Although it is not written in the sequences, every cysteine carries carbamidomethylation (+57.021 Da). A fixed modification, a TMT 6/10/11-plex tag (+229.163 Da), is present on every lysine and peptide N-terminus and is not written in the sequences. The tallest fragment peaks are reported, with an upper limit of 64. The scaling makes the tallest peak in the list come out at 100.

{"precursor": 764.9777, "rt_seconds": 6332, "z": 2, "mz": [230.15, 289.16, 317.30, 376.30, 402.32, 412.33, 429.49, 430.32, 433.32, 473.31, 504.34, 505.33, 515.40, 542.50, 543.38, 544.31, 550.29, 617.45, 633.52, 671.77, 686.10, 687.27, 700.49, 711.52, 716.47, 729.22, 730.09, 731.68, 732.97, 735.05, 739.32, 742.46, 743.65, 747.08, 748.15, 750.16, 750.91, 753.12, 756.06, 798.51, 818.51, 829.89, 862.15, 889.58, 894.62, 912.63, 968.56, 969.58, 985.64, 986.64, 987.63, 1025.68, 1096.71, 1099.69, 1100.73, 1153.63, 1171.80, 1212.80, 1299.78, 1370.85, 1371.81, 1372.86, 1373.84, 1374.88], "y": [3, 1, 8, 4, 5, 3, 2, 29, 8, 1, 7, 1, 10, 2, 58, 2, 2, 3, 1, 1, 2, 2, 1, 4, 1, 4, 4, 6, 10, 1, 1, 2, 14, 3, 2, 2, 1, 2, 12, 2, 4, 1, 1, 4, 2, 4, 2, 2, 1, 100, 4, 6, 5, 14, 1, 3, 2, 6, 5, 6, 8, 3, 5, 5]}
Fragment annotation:
376.30,y(1)
433.32,y(2)
504.34,y(3)
617.45,y(4)
818.51,y(6)
889.58,y(7)
986.64,y(8)
1099.69,y(9)
1212.80,y(10)
317.30,b(1)
430.32,b(2)
543.38,b(3)
711.52,b(5)
798.51,b(6)
912.63,b(7)
1025.68,b(8)
1096.71,b(9)
1153.63,b(10)
412.33,b(2)-H2O
402.32,a(2)
515.40,a(3)
756.06,precursor-H2O^2
505.33,y(3)+i
544.31,b(3)+i
987.63,y(8)+i
1100.73,y(9)+i
Shortlist:
1. SLLPASNLAGK (secure)
Molecular formula: C63[13C]8H123N15[15N]2O19 | Calculated monoisotopic mass: 1527.9390 Da | Share of listed intensity explained: 73% | Bonds covered: 10 of 10 | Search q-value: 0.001 | Neutral mass: 1527.941 Da | Residues whose order the peaks leave open: none

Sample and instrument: Derived from Homo sapiens. Sample conditions: run type: fraction series; strain: Jurkat; material: cells; health: T-cell acute lymphoblastic leukemia cell line; time: 4 hours; tmt channels: vehicle (DMSO) x3, ALV1 1 µM, ALV2 1 µM; fraction: 9. The proteins underwent trypsin digestion. Fragmentation by CID; spectra measured on Orbitrap Fusion Lumos. Fragment tolerance: 0.5 m/z.